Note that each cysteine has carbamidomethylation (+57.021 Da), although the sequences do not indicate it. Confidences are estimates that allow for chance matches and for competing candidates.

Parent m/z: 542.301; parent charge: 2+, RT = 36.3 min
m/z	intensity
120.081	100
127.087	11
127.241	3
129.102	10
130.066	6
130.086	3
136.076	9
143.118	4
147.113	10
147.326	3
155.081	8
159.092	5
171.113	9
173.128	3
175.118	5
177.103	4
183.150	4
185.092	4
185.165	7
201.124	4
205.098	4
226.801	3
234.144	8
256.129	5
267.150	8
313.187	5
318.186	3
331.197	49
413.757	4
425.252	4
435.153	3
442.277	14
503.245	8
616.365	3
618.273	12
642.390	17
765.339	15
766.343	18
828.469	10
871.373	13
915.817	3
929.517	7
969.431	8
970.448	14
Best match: GPTWTVPLGR (almost certain)
Intensity explained: 20%
Bond coverage: 5 of 9
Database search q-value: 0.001
Source protein: Peroxidase (OLEA9_A000398, A0A8S0QYF1)
Organism: Olea europaea
Neutral mass: 1082.587 Da
Order not shown by the fragments: G1-P2, T5-V6, P7-G9
Marked peaks: 127.087 = a2, 155.081 = b2, 159.092 = immonium W, 175.118 = y1, 256.129 = b3, 313.187 = y6-17^2+, 425.252 = y4-17, 442.277 = y4, 642.390 = y6, 828.469 = y7, 929.517 = y8

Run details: The sample was sourced from Olea europaea subsp. europaea. The study develops a workflow to analyse proteins and metabolites secreted by olive embryogenic cultures into their liquid conditioned medium, to explore factors affecting somatic embryogenesis competence. Secreted proteins were concentrated by lyophilization, precipitated, and identified by LC-MS/MS, while metabolites were profiled by NMR against fresh control medium. The sample: strain: cultivar Galega vulgar, embryogenic line; material: conditioned culture medium (secretome). Protein cleavage by trypsin. Instrument for these spectra: Orbitrap Exploris 240.